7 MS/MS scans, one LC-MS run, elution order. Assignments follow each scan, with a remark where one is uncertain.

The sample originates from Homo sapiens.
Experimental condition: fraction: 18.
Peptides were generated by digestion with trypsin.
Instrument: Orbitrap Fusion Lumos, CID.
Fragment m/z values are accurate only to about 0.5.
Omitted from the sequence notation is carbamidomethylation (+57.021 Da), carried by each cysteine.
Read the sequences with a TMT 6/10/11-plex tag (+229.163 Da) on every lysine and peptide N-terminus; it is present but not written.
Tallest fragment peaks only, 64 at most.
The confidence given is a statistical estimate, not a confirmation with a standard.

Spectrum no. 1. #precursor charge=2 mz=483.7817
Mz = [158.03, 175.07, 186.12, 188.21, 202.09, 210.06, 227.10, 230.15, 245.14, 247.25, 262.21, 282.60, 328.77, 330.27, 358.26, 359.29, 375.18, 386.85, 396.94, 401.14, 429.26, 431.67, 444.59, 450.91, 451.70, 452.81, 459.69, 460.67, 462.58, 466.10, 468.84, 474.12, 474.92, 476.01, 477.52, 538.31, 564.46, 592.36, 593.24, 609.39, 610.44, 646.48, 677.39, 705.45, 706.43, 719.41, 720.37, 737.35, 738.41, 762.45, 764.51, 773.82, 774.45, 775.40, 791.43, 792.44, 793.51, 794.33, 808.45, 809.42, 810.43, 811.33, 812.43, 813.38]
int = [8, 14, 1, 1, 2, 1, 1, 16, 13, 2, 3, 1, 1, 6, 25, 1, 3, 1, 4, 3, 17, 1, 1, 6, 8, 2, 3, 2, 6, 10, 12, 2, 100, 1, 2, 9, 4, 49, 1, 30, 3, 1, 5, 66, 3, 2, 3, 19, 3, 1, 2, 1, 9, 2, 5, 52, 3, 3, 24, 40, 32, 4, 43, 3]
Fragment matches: no ion series assigned
Ranking: no peptide assigned

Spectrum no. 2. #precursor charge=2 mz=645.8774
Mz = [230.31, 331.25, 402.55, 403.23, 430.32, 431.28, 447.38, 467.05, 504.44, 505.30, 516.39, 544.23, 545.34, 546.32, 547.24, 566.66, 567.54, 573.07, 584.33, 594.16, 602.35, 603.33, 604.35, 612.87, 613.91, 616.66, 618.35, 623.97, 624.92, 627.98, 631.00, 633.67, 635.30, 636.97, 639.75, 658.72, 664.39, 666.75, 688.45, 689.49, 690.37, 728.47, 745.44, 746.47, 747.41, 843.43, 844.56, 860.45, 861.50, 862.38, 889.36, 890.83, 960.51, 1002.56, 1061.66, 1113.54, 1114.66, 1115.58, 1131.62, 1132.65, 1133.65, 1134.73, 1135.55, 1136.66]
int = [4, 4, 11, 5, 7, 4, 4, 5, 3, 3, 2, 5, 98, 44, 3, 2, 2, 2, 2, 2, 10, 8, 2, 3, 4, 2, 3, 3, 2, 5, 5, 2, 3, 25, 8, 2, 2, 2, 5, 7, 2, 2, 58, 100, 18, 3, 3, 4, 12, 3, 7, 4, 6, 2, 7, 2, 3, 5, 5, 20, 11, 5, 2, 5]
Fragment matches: no ion series assigned
Ranking: no reliable match

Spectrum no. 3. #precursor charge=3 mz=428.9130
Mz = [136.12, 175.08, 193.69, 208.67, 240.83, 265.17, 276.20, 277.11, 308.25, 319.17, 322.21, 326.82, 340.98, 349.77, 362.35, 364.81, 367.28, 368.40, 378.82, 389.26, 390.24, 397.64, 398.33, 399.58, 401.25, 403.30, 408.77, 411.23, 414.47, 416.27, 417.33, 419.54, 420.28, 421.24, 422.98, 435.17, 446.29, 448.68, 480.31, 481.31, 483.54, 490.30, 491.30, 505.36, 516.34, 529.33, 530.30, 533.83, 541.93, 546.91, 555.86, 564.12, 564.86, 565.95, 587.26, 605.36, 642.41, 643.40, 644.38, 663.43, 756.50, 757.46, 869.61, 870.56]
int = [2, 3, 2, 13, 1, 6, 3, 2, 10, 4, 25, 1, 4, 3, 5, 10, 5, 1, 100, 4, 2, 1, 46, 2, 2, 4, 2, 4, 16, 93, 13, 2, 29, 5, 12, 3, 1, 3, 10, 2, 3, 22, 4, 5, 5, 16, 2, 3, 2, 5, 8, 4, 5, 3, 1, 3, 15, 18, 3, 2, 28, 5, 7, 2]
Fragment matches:
175.08 → y1
276.20 → y2
389.26 → y3
490.30 → y4
605.36 → y5
398.33 → b4++
555.86 → b7++
516.34 → b2-NH3
422.98 → p-H2O+++
491.30 → y4 isotope
Ranking:
- RFFDTITR, probability 98%

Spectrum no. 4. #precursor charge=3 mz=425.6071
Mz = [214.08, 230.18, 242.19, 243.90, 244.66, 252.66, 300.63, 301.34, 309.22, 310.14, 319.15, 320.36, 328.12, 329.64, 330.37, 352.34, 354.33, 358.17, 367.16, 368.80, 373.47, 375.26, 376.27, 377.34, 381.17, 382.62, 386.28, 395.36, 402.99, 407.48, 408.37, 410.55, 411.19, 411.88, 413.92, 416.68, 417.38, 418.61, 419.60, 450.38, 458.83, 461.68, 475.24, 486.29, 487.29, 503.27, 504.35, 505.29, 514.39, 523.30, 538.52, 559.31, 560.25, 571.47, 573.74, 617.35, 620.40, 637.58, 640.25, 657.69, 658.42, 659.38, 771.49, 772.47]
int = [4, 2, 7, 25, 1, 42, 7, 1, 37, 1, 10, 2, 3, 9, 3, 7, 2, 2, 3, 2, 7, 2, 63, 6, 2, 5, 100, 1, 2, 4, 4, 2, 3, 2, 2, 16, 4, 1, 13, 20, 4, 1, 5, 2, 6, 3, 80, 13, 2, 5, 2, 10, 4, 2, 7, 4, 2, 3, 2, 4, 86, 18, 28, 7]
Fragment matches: no ion series assigned
Ranking: unassigned

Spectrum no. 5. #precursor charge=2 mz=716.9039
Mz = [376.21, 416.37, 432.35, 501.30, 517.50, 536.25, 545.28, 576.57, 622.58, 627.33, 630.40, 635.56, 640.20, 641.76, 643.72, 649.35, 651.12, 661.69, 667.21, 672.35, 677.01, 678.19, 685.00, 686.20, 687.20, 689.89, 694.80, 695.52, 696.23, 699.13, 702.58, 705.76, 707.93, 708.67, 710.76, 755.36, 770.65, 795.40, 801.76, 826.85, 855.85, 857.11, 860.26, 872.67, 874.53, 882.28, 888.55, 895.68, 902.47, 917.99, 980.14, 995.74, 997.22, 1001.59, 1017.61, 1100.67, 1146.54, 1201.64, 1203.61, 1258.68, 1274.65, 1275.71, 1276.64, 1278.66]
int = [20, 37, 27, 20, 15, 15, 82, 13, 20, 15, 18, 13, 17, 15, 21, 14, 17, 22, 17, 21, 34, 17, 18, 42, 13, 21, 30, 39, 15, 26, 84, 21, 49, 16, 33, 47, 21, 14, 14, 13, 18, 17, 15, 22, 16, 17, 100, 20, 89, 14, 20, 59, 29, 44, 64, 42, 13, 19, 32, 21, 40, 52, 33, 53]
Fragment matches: no ion series assigned
Ranking: none found

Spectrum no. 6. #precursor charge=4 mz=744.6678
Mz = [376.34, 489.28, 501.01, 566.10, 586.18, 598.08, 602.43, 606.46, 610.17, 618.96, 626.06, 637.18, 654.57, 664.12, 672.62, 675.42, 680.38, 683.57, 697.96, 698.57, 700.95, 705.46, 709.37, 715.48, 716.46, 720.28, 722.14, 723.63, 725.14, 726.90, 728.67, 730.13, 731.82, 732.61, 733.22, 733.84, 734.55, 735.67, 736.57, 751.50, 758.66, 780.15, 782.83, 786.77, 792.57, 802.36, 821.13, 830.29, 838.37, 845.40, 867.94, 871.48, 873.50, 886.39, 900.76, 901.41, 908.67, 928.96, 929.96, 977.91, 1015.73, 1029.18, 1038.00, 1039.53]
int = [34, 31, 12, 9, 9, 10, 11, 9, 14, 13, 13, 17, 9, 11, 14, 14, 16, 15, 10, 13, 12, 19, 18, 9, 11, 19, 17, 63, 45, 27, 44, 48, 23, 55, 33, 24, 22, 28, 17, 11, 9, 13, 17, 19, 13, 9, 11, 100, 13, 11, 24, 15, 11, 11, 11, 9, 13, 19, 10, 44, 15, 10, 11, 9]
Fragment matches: no ion series assigned
Ranking: none found

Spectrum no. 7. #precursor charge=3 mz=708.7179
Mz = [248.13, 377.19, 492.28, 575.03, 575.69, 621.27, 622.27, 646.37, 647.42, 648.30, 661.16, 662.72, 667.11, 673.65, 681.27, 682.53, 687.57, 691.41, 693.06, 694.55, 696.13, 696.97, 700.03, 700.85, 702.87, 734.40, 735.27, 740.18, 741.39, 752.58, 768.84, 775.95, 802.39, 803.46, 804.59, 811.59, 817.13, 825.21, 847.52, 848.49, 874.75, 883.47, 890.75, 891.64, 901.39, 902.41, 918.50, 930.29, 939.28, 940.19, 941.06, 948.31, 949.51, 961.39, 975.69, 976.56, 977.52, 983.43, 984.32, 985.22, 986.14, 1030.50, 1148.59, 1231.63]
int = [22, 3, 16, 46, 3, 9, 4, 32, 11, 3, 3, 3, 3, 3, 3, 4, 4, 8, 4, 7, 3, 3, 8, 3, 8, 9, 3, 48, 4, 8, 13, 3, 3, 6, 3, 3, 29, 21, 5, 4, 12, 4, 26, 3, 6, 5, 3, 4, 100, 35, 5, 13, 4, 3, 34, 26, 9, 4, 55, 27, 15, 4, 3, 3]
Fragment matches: no ion series assigned
Ranking: unidentified